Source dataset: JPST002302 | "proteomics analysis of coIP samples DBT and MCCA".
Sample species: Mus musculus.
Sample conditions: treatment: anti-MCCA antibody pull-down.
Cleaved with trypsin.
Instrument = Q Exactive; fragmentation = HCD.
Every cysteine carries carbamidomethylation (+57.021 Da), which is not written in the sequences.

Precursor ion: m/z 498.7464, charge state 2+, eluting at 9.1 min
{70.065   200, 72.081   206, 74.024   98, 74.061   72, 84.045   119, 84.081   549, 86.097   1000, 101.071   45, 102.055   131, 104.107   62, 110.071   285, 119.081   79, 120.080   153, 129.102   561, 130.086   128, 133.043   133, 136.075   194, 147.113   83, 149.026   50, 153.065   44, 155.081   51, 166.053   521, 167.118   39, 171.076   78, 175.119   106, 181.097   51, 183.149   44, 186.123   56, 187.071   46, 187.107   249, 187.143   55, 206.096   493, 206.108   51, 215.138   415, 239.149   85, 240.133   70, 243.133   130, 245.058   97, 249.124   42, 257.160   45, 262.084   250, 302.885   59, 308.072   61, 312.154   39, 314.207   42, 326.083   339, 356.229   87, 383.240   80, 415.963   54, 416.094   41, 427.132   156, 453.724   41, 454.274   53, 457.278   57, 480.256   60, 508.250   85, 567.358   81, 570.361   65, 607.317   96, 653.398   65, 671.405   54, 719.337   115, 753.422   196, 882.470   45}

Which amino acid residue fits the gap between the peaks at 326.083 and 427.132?
Observed 101.049, residue mass 101.048, matched to threonine (T).

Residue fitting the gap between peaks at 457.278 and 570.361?
They sit 113.083 apart, and that matches leucine or isoleucine (L/I) (residue mass 113.084).

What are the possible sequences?
1. KQVTLTCM(ox) (confident)

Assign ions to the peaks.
{"166.05": "y1", "326.08": "y2", "427.13": "y3", "257.16": "b2", "356.23": "b3", "457.28": "b4", "570.36": "b5", "671.41": "b6", "102.06": "y1-CH4SO", "262.08": "y2-CH4SO", "308.07": "y2-H2O", "239.15": "b2-H2O", "240.13": "b2-NH3", "653.40": "b6-H2O", "314.21": "VTL internal", "72.08": "immonium V", "74.06": "immonium T", "84.05": "immonium Q-NH3", "84.08": "immonium K-NH3", "86.10": "immonium L/I", "101.07": "immonium Q", "133.04": "immonium C(cam)"}

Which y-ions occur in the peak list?
y1, y2 and y3.

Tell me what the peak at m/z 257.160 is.
m/z 257.160 is due to b2, that is, the first 2 residues (KQ), charge 1+.

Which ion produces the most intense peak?
The ion observed at m/z 86.097 is immonium L/I. It represents the immonium ion of leucine or isoleucine.

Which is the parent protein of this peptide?
Immunoglobulin heavy constant gamma 2A (Ighg2a, P01865), residues 243 to 250; the same sequence is also encoded elsewhere (other genes: 3).